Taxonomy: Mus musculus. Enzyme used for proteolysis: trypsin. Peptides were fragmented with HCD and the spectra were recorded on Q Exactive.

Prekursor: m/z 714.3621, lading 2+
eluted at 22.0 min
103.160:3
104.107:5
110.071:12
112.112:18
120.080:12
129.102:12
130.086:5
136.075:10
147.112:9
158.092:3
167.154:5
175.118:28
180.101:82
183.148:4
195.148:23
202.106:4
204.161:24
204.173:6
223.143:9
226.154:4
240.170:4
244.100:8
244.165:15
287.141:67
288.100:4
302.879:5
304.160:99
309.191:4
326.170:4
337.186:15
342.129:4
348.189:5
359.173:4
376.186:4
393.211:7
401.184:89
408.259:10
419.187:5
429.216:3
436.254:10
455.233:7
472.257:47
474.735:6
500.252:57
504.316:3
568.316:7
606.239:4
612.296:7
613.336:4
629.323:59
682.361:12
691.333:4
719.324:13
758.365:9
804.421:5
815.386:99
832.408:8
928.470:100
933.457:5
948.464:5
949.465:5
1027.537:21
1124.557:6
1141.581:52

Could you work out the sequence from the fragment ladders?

The precursor's neutral mass is 1426.710 Da, given m/z 714.3621 and charge 2+.

y series read C-terminus first; origin at water plus a proton (19.018):
y1 175.118: +156.100 = R
y2 304.160: +129.042 = E
y3 419.187: +115.027 = D
y5 629.323: +210.136 = a gap consistent with L/I + P
y6 758.365: +129.042 = E
y7 815.386: +57.021 = G
y8 928.470: +113.084 = L/I
y9 1027.537: +99.067 = V
y10 1141.581: +114.044 = N
Gap between the last y ion and the whole peptide (MH+): 286.14 = a stretch of undetermined residues

b series, read from the N-terminus, beginning at a proton (1.007):
b 287.141: +286.134 = a stretch of undetermined residues
b 401.184: +114.043 = N
b 500.252: +99.068 = V
b 613.336: +113.084 = L/I
b 1124.557: +511.221 = a stretch of undetermined residues
Gap between the last b ion and the whole peptide (MH+, less water): 285.15 = a gap consistent with E + R, or V + W

Reading, N- to C-terminus: <gap 286.134>NVLGE<gap 210.136>DER (unresolved stretches are given as masses). Mass does not tell L from I, so L stands for either.

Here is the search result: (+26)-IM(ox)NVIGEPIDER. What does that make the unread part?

(+26)-IM(ox) accounts for the 286.134 gap (calc. 286.135).
PI accounts for the 210.136 gap (calc. 210.137).
Total: 1426.713 Da calculated, 1426.710 Da from the precursor.

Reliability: 0.90
Peak annotations: {"a1": 112.112, "y1-NH3": 158.092, "y1": 175.118, "b2-CH4SO": 223.143, "b2": 287.141, "y2": 304.160, "internal PID": 326.170, "b3-CH4SO": 337.186, "b3": 401.184, "y3": 419.187, "b4-CH4SO": 436.254, "a4": 472.257, "b4": 500.252, "y5-NH3": 612.296, "b5": 613.336, "y5": 629.323, "p-CH4SO(2+)": 682.361, "y6": 758.365, "y7": 815.386, "y8": 928.470, "y9": 1027.537, "b10": 1124.557, "y10": 1141.581}